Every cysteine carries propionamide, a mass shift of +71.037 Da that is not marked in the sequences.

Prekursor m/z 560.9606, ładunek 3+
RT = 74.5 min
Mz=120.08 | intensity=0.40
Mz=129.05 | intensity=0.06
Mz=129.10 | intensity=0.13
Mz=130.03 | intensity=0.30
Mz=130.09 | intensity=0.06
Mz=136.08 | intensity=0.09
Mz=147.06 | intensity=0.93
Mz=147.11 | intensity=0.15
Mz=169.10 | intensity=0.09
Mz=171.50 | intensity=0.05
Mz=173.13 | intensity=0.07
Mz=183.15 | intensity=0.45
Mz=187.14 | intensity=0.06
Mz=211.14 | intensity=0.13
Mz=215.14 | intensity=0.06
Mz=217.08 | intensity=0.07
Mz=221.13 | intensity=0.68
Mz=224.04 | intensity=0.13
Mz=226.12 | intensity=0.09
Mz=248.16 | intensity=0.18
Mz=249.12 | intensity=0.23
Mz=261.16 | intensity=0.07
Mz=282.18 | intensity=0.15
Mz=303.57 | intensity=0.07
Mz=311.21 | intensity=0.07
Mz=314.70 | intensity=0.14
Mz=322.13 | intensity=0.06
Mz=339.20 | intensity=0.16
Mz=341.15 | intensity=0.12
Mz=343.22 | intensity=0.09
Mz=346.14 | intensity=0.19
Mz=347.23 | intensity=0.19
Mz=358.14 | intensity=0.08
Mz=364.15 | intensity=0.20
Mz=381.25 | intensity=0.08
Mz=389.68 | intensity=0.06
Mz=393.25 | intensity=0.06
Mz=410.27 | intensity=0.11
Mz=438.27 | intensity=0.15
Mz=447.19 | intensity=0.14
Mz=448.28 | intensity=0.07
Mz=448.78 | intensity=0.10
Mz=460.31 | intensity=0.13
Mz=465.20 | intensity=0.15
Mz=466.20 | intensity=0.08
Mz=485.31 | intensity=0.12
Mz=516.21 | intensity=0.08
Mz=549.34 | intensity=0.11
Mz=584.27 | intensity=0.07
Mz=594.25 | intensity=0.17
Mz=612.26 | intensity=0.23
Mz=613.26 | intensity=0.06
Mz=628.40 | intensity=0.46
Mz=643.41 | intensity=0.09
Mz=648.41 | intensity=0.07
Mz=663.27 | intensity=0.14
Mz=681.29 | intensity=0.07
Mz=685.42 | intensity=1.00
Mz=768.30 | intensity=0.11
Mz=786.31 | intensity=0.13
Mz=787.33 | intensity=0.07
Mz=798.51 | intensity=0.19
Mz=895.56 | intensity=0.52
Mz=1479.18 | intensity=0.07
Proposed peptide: TFDTFCPLGPALVTK, probability 0.99
Molecular formula: C78H121N17O22S
Calculated monoisotopic mass: 1679.8593 Da
Share of listed intensity explained: 67%
Bond coverage: 12 of 14
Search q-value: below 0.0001
Observed mass: 1679.860 Da
Stretches of unproven order: T1-F2, P10-A11
Fragment annotation:
147.11: y1
248.16: y2
347.23: y3
460.31: y4
628.40: y6
314.70: y6++
685.42: y7
343.22: y7++
798.51: y8
895.56: y9
448.28: y9++
249.12: b2
364.15: b3
465.20: b4
612.26: b5
786.31: b6
129.10: y1-H2O
130.09: y1-NH3
346.14: b3-H2O
447.19: b4-H2O
594.25: b5-H2O
768.30: b6-H2O
221.13: a2
584.27: a5
169.10: int PA
183.15: int PL-CO
211.14: int PL
217.08: int DT
226.12: int GPA
282.18: int PAL
339.20: int LGPA
381.25: int PALV
549.34: int PLGPAL
120.08: imm. F

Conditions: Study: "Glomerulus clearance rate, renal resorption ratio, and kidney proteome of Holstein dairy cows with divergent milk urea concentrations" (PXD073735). Source species: Bos taurus. Recorded for this sample: strain: German Holstein; material: kidney cortex and medulla; medium: total mixed ration, 15% crude protein. Peptides were produced with trypsin as the protease. Note that the instrument was Q Exactive HF.